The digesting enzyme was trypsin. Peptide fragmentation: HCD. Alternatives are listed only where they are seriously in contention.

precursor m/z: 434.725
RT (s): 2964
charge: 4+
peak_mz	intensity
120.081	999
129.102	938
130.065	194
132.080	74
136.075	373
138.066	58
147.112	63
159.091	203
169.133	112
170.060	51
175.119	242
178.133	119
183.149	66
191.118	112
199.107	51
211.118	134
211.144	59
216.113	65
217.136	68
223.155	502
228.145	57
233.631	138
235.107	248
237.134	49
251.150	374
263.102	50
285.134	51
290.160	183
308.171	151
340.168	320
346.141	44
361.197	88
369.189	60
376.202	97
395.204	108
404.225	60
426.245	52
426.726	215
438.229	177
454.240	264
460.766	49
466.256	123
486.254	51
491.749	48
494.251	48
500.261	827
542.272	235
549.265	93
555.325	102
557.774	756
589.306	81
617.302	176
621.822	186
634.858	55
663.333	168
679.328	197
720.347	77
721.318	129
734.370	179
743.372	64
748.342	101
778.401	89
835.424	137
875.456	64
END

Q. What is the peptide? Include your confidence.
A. {"HIGWKDFTAYRWR": "very high, 99%"}

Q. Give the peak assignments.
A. 120.081 = Imm-F; 136.075 = Imm-Y; 159.091 = Imm-W; 175.119 = y1+; 223.155 = a2+; 235.107 = internal-AY; 251.150 = b2+; 263.102 = internal-DF; 290.160 = b3-H2O+; 308.171 = b3+; 361.197 = y2+; 369.189 = b6++; 376.202 = y5++; 426.726 = y6++; 466.256 = a4+; 491.749 = y7-NH3++; 494.251 = b4+; 500.261 = y7++; 549.265 = y8-NH3++; 557.774 = y8++; 621.822 = y9++; 663.333 = y4-NH3+; 720.347 = b6-NH3+; 734.370 = y5-NH3+; 743.372 = y11++; 835.424 = y6-NH3+

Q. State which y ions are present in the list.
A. y1, y2, y5, y6, y7, y8, y9 and y11.

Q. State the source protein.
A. Thrombospondin-1 (THBS1, P07996), residues 1099 to 1111.

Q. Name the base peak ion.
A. The peak at m/z 120.081 comes from Imm-F, that is, the immonium ion of phenylalanine.

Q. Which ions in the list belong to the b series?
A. b2, b3, b4 and b6.